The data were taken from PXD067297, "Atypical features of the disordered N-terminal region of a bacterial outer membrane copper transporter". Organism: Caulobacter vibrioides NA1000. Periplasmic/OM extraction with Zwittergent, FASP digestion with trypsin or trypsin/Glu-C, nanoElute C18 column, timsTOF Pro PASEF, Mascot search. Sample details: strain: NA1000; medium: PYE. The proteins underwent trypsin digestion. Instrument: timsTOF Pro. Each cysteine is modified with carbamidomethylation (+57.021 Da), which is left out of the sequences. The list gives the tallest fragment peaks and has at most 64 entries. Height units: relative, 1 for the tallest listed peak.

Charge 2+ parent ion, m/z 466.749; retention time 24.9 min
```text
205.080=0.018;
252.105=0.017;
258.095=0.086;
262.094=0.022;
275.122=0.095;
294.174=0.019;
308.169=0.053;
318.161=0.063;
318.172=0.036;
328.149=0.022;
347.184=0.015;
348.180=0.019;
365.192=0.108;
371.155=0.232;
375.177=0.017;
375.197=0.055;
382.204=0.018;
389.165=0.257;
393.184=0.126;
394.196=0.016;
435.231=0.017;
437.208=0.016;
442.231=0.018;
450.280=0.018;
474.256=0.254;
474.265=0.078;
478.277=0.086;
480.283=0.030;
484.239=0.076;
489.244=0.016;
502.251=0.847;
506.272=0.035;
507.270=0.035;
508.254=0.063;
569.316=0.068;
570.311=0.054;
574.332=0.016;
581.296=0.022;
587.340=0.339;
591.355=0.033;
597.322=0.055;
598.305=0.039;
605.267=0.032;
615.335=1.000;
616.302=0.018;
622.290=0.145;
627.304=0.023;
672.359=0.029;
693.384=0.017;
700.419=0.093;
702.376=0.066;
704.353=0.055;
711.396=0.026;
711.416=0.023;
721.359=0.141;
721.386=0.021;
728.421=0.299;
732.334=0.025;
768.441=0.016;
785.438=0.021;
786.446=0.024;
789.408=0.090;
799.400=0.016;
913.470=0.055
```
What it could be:
#1 HHNLLIGE - 0.99
Chemical formula: C41H65N13O12
Calculated monoisotopic mass: 931.4876 Da
Protein match: Cell shape-determining protein MreB (mreB, A0A0H3C7V4)
Location: 202-209
Organism: Caulobacter vibrioides
Termini: one end was not made by the enzyme
Identified fragments:
```text
205.080=0.018 [y2+];
252.105=0.017 [int. HN];
258.095=0.086 [?];
262.094=0.022 [?];
275.122=0.095 [b2+];
294.174=0.019 [?];
308.169=0.053 [b5++];
318.161=0.063 [y3+];
318.172=0.036 [?];
328.149=0.022 [?];
347.184=0.015 [?];
348.180=0.019 [?];
365.192=0.108 [int. HNL];
371.155=0.232 [b3-H2O+];
375.177=0.017 [?];
375.197=0.055 [?];
382.204=0.018 [?];
389.165=0.257 [b3+];
393.184=0.126 [?];
394.196=0.016 [?];
435.231=0.017 [?];
437.208=0.016 [?];
442.231=0.018 [?];
450.280=0.018 [?];
474.256=0.254 [a4+];
474.265=0.078 [?];
478.277=0.086 [int. HNLL];
480.283=0.030 [?];
484.239=0.076 [b4-H2O+];
489.244=0.016 [?];
502.251=0.847 [b4+];
506.272=0.035 [?];
507.270=0.035 [?];
508.254=0.063 [?];
569.316=0.068 [?];
570.311=0.054 [?];
574.332=0.016 [?];
581.296=0.022 [?];
587.340=0.339 [a5+];
591.355=0.033 [?];
597.322=0.055 [b5-H2O+];
598.305=0.039 [b5-NH3+];
605.267=0.032 [?];
615.335=1.000 [b5+];
616.302=0.018 [?];
622.290=0.145 [?];
627.304=0.023 [?];
672.359=0.029 [?];
693.384=0.017 [?];
700.419=0.093 [a6+];
702.376=0.066 [?];
704.353=0.055 [?];
711.396=0.026 [b6-NH3+];
711.416=0.023 [?];
721.359=0.141 [?];
721.386=0.021 [?];
728.421=0.299 [b6+];
732.334=0.025 [?];
768.441=0.016 [?];
785.438=0.021 [b7+];
786.446=0.024 [?];
789.408=0.090 [?];
799.400=0.016 [?];
913.470=0.055 [?]
```